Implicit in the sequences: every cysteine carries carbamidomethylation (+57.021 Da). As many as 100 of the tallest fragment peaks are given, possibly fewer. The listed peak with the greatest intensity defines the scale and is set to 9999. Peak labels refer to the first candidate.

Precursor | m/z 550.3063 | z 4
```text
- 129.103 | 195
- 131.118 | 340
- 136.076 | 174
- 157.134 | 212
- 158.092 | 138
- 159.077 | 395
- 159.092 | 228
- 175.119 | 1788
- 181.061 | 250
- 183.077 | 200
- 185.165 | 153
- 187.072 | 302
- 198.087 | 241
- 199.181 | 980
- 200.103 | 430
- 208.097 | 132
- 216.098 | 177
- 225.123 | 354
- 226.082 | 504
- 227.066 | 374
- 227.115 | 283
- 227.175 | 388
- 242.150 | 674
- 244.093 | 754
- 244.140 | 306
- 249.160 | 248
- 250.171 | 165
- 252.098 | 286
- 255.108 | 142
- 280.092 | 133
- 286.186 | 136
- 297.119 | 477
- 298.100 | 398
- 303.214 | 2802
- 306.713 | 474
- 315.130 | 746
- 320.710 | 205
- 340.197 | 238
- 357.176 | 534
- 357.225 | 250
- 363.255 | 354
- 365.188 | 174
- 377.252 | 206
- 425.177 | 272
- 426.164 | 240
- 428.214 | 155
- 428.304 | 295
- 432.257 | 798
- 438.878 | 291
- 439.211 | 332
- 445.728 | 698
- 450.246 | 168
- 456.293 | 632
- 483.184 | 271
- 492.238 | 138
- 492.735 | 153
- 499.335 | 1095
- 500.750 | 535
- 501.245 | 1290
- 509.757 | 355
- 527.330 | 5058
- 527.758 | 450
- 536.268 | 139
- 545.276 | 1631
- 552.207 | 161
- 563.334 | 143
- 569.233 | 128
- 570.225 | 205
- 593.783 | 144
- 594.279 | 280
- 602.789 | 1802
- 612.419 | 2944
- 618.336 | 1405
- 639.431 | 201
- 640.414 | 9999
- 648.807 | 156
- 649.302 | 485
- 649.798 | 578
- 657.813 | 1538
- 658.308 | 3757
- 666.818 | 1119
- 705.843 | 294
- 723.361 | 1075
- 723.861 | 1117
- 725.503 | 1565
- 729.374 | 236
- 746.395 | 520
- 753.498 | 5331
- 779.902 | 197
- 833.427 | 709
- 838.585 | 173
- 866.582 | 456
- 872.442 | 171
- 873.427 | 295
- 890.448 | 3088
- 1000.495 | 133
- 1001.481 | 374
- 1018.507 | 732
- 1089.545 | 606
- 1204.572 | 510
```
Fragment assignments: 158.092 [y1-NH3]; 159.077 [DA-CO internal]; 159.092 [immonium W]; 175.119 [y1]; 187.072 [DA internal]; 198.087 [SQ-H2O internal]; 199.181 [II-CO internal]; 200.103 [AQ internal]; 216.098 [SQ internal]; 227.115 [b2-NH3]; 227.175 [II internal]; 242.150 [IQ internal]; 244.093 [QD internal]; 244.140 [b2]; 286.186 [y2-NH3]; 303.214 [y2]; 315.130 [QDA internal]; 320.710 [b6++]; 340.197 [b3-NH3]; 357.176 [IQD internal]; 357.225 [b3]; 365.188 [y5-NH3++]; 377.252 [b7++]; 428.214 [IQDA internal]; 432.257 [y3]; 445.728 [y7++]; 456.293 [b4]; 499.335 [a5]; 500.750 [y8-H2O++]; 501.245 [y8-NH3++]; 509.757 [y8++]; 527.330 [b5]; 536.268 [y9-H2O++]; 545.276 [y9++]; 593.783 [y10-H2O++]; 594.279 [y10-NH3++]; 602.789 [y10++]; 612.419 [a6]; 618.336 [y4]; 640.414 [b6]; 657.813 [y11-H2O++]; 658.308 [y11-NH3++]; 666.818 [y11++]; 723.361 [y12++]; 723.861 [y12++ iso1]; 725.503 [a7]; 729.374 [y5-NH3]; 746.395 [y5]; 753.498 [b7]; 779.902 [y13++]; 833.427 [y6]; 838.585 [a8]; 866.582 [b8]; 872.442 [y7-H2O]; 873.427 [y7-NH3]; 890.448 [y7]; 1000.495 [y8-H2O]; 1001.481 [y8-NH3]; 1018.507 [y8]; 1089.545 [y9]; 1204.572 [y10]
Candidate peptides:
- SRLVAIIIQDAQGSQWEKR [0.99]
Chemical formula: C96H160N30O29 | Monoisotopic mass: 2197.1967 Da | Error: -0.3 ppm | Bond coverage: 17 of 18 | From protein: Interleukin-4 receptor subunit alpha (IL4R, P24394) | Organism: Homo sapiens | Order taken from the database: S1-R2

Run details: Organism of origin: Homo sapiens. The peptides come from proteins digested with trypsin. Dissociation method: HCD.